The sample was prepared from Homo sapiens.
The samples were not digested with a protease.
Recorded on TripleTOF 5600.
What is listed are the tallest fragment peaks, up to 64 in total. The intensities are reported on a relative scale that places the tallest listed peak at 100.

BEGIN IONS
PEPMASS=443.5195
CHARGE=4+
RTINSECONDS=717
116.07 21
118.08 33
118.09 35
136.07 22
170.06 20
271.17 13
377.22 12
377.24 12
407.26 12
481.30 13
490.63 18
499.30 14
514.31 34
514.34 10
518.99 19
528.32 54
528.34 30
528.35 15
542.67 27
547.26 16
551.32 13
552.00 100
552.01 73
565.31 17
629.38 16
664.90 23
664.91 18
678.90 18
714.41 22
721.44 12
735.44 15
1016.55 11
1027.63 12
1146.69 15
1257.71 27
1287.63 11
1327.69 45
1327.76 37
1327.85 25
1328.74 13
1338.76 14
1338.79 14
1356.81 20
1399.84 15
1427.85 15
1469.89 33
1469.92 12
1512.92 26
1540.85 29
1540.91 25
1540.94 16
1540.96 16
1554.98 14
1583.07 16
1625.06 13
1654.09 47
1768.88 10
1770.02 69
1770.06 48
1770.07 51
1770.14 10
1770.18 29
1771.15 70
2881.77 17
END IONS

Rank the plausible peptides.
RNFERNKAIKVIIAV - 99%

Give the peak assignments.
b14+++ = 552.00 | b13+++ = 528.32 | y1 = 118.09 | b12 = 1469.89 | b10 = 1257.71 | b11 = 1356.81 | b11++ = 678.90 | b12+++ = 490.63 | b9++ = 565.31 | b10++ = 629.38 | b4 = 547.26 | b12++ = 735.44 | b11-H2O = 1338.79 | b9+++ = 377.22 | b8 = 1016.55 | y5 = 514.34

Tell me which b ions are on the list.
b4, b8, b9, b10, b11, b12, b13 and b14.

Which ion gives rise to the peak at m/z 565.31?
m/z 565.31 is labelled b9++, which refers to the first 9 residues (RNFERNKAI), charge 2+.

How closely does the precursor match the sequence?
The error is -7.9 ppm, given a calculated m/z of 443.5230.

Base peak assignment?
The peak at m/z 552.00 is b14+++: the first 14 residues (RNFERNKAIKVIIA), charge 3+.